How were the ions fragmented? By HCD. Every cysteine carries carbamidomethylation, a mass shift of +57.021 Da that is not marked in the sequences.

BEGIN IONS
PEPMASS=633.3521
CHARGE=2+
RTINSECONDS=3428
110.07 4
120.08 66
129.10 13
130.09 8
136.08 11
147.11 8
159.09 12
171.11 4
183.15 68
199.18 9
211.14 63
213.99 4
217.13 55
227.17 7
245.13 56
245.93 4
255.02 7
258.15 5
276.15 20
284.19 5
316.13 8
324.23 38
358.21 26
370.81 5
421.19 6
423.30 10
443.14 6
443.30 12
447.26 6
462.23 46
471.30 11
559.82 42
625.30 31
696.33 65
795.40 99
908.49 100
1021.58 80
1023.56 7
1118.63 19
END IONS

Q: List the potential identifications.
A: FPLLVAYWEK (near certain)

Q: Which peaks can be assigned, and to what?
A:
- y7, 908.49
- y6, 795.40
- y8, 1021.58
- PL-CO internal, 183.15
- F immonium, 120.08
- y5, 696.33
- PL internal, 211.14
- b2, 245.13
- a2, 217.13
- y3, 462.23
- y9²⁺, 559.82
- PLL internal, 324.23
- y4, 625.30
- b3, 358.21
- y2, 276.15
- y9, 1118.63
- y1-H2O, 129.10
- W immonium, 159.09
- a4, 443.30
- Y immonium, 136.08
- b4, 471.30
- PLLV internal, 423.30
- LL-CO internal, 199.18
- WE internal, 316.13
- y1-NH3, 130.09
- y1, 147.11
- LL internal, 227.17
- AYW internal, 421.19
- LVAY internal, 447.26
- y2-H2O, 258.15
- VA internal, 171.11

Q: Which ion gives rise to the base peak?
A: The annotation at m/z 908.49 is y7, which stands for the last 7 residues (LVAYWEK), charge 1+.

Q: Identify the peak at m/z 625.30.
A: m/z 625.30 is due to y4, that is, the last 4 residues (YWEK), charge 1+.

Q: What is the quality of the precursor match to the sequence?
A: m/z calculated: 633.3501. Resulting error: +3.2 ppm.